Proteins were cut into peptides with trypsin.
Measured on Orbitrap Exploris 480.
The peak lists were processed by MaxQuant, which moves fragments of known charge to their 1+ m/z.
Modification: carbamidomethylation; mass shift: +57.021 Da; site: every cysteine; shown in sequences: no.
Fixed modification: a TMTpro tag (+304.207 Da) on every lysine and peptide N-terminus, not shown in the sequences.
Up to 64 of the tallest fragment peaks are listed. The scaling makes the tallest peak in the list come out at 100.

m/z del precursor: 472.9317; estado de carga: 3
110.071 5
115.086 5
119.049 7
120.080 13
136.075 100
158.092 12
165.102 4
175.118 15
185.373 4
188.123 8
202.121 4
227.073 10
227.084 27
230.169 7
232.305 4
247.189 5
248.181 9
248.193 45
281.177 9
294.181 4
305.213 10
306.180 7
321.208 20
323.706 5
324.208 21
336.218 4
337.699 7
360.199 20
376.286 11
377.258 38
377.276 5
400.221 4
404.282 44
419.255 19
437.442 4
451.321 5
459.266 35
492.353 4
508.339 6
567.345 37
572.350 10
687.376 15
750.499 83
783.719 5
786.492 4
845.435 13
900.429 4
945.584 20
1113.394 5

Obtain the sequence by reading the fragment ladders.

The precursor sits at m/z 472.9317 with charge 3+, so the neutral mass is 1415.773 Da.

The y ladder begins at 19.018 (water plus a proton) and is read from the C-terminus:
y1 175.118: +156.100 = R
y3 360.199: +185.081 = possibly A + N, or G + Q
y4 459.266: +99.067 = V
y5 572.350: +113.084 = L/I
y6 687.376: +115.026 = D
End of the y ladder to MH+: 729.40 = an unread stretch

b ladder as read from the N-terminus, with a proton (1.007) as the base:
b1 404.282: +403.275 = V with the terminal +304.21
b2 567.345: +163.063 = Y
b4 845.435: +278.090 = possibly D + Y, or F + M, or M + M(+15.99)

From b 567.345, y 687.376 and the neutral mass: 163.07 = Y

Reading, N- to C-terminus: VYYDLV<gap 185.081>R (unresolved stretches are given as masses). Leu and Ile weigh the same, so both are written L.

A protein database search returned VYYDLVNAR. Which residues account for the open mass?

NA accounts for the 185.081 gap (calc. 185.080).
The peptide's calculated mass is 1415.773 Da.

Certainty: 99%
Fragment ions: Imm-Y (136.075), y1-NH3 (158.092), y1 (175.118), intact tag (305.213), y3 (360.199), a1 (376.286), b1 (404.282), y4 (459.266), b2 (567.345), y5 (572.350), y6 (687.376), b4 (845.435)